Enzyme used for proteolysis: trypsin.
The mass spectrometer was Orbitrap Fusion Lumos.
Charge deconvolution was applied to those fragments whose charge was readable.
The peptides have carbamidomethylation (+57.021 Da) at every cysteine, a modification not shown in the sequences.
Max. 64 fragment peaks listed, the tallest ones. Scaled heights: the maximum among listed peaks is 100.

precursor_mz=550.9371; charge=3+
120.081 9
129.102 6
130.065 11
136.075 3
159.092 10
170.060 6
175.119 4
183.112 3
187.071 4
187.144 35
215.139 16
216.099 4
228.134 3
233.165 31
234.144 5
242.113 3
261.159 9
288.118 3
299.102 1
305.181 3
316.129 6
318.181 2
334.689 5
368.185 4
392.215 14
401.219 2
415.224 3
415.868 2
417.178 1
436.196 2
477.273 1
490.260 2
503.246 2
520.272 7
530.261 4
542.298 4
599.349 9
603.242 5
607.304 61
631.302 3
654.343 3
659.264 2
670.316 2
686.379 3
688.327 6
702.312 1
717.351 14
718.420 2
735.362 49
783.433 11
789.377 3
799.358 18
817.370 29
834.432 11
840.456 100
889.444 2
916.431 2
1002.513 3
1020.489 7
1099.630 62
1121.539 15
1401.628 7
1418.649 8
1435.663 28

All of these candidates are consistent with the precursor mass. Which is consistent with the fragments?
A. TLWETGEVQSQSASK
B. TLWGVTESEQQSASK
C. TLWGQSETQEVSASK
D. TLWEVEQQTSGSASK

Option: A; peptide: TLWETGEVQSQSASK.

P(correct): 99%
Assignments:
- y1-H2O, 129.102
- immonium W, 159.092
- int(GE), 187.071
- a2, 187.144
- b2, 215.139
- int(QS), 216.099
- int(VQ), 228.134
- y2, 234.144
- int(ETG), 288.118
- y3, 305.181
- int(WE), 316.129
- y7++, 368.185
- y4, 392.215
- b3, 401.219
- int(WET), 417.178
- y5-NH3, 503.246
- y5, 520.272
- b4, 530.261
- y6, 607.304
- b5, 631.302
- b6-H2O, 670.316
- b6, 688.327
- y7-H2O, 717.351
- y7, 735.362
- a7, 789.377
- b7-H2O, 799.358
- b7, 817.370
- y8, 834.432
- b8, 916.431
- y10, 1020.489
- y11, 1121.539
- y13-H2O, 1418.649